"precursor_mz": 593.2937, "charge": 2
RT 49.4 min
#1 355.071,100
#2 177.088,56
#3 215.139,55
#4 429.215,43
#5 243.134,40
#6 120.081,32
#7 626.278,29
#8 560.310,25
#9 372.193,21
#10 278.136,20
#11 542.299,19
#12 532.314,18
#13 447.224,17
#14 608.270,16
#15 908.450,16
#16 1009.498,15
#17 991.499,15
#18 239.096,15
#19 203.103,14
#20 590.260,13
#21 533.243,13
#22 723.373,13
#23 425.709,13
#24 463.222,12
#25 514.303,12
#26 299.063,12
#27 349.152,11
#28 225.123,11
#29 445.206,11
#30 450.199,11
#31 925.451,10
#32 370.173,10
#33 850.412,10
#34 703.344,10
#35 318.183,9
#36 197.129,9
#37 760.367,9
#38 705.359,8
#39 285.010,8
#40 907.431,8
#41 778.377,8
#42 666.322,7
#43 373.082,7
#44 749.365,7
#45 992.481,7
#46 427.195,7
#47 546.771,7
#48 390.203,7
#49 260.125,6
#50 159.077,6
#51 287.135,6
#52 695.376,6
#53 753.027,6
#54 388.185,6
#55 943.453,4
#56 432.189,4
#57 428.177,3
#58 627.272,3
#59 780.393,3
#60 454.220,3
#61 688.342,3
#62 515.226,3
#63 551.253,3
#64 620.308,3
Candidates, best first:
1. EIFGLYGQTTG | 0.99
Formula: C54H80N12O18 | Precursor error: +1.3 ppm | Matched intensity: 65% | Source protein: Small COPII coat GTPase SAR1A (SAR1A, Q9NR31) | Protein positions: 149-159 | Protein's organism: Homo sapiens | Measured neutral mass: 1184.573 Da
Peak labels: y2 177.088; y3 278.136; y6 626.278; y9 943.453; b2 243.134; b3 390.203; b4 447.224; b5 560.310; b6 723.373; b7 780.393; b8 908.450; b9 1009.498; y2-H2O 159.077; y3-H2O 260.125; y4-H2O 388.185; y5-H2O 445.206; y6-H2O 608.270; y8-H2O 778.377; y9-H2O 925.451; b2-H2O 225.123; b3-H2O 372.193; b4-H2O 429.215; b5-H2O 542.299; b6-H2O 705.359; b9-H2O 991.499; b9-NH3 992.481; a2 215.139; a5 532.314; a6 695.376; internal-TT 203.103; internal-GQT 287.135; internal-IFG 318.183; internal-YGQ 349.152; internal-YGQT 450.199; imm(F) 120.081

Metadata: Organism(s): Homo sapiens. Fragmentation: HCD.